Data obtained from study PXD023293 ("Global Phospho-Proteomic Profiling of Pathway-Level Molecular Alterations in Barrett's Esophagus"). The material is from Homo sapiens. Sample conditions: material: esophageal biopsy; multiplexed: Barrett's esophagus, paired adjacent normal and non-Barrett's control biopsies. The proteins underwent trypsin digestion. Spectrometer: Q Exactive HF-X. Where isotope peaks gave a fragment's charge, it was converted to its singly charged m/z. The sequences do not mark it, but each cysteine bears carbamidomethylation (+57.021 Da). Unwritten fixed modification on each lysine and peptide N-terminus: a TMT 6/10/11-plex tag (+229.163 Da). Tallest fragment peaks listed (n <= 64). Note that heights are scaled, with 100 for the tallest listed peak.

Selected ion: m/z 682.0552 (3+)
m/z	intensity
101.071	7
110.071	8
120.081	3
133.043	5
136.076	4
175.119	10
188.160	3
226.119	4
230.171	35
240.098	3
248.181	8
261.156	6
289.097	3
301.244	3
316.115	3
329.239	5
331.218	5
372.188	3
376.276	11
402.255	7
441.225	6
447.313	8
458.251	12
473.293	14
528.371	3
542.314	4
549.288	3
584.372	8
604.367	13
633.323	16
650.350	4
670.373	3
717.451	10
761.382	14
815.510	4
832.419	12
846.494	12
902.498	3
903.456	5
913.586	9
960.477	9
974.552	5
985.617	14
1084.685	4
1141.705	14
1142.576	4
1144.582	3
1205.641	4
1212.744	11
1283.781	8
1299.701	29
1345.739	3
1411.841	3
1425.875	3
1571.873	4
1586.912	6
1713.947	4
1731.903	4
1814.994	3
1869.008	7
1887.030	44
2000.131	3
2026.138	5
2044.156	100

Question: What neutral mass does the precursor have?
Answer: Using (m/z − 1.00728) × 3, the mass is 2043.144 Da.

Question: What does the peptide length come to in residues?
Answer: Number of residues: 15.

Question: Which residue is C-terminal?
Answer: R, that is, arginine.

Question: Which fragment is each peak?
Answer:
mz,ion
101.071,imm(Q)
133.043,imm(C(cam))
175.119,y1
230.171,tag ion
331.218,b1
402.255,b2
441.225,y3-NH3
458.251,y3
473.293,b3
528.371,int. AVK
633.323,b4
761.382,b5
815.510,y4
832.419,b6
903.456,b7
960.477,b8
985.617,y6
1084.685,y7
1141.705,y8
1212.744,y9
1283.781,y10
1411.841,y11
1571.873,y12
1586.912,b12
1713.947,y14
2044.156,prec

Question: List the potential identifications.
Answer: TAACQAAGVAVKPWR 99%